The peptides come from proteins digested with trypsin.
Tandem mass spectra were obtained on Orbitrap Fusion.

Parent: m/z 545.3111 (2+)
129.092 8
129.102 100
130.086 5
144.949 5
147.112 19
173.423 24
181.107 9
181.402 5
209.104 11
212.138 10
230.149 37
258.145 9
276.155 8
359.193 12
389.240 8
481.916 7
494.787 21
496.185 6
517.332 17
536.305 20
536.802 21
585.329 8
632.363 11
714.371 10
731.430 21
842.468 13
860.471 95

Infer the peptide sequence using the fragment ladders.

The precursor appears at m/z 545.3111 with charge 2+; its neutral mass is 1088.608 Da.

Series: y; read from: C-terminus; start: water plus a proton (19.018):
y1 147.112: +128.094 = K
y2 276.155: +129.043 = E
y3 389.240: +113.085 = L/I
y4 517.332: +128.092 = K
y5 632.363: +115.031 = D
y6 731.430: +99.067 = V
y7 860.471: +129.041 = E
Between the last y ion and the whole peptide (MH+): 229.14 = possibly K + T (order not shown)

b ions: N-terminus first, starting mass one proton (1.007):
b2 230.149: +229.142 = possibly K + T (order not shown)
b3 359.193: +129.044 = E

What the steps support is (229.142 Da)EVDKLEK; they leave the rest open. Leu and Ile weigh the same, so both are written L.

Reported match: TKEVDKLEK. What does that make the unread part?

TK accounts for the 229.142 gap (calc. 229.143).
The peptide's calculated mass is 1088.608 Da.

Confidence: high, 99%
Fragment matches:
mz,ion
147.112,y1
276.155,y2
389.240,y3
517.332,y4
632.363,y5
731.430,y6
860.471,y7
494.787,y8 2+
230.149,b2
359.193,b3
129.102,y1-H2O
130.086,y1-NH3
258.145,y2-H2O
842.468,y7-H2O
212.138,b2-H2O
536.305,p-H2O 2+
536.802,p-NH3 2+